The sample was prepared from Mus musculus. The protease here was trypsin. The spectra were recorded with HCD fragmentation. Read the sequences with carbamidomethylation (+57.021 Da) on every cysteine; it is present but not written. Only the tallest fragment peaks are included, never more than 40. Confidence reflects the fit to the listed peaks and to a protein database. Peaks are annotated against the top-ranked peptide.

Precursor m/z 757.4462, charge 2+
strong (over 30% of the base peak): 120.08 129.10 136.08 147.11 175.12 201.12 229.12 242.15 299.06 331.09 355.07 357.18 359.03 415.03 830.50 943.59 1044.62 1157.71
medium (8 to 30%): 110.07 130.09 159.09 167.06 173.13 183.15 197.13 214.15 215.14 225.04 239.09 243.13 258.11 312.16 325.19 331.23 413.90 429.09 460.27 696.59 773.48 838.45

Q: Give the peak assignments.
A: 147.11 = y1 +K, 331.23 = y3 +AL, 460.27 = y4 +E, 773.48 = y7 +SLL, 830.50 = y8 +G, 943.59 = y9 +L, 1044.62 = y10 +T, 1157.71 = y11 +L, 229.12 = b2 +VE, 357.18 = b3 +Q, 129.10 = y1-H2O, 130.09 = y1-NH3, 201.12 = a2

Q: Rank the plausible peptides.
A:
* VEQLTLGSLLEALK [near certain, 99%]

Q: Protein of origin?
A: NLR family CARD domain-containing protein 4 (Nlrc4, Q3UP24), residues 149 to 162.

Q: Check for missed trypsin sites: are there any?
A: Count: 0.

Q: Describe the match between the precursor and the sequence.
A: Since the calculated m/z is 757.4454, the error works out to +1.0 ppm.

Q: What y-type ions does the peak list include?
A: y1, y3, y4, y7, y8, y9, y10 and y11.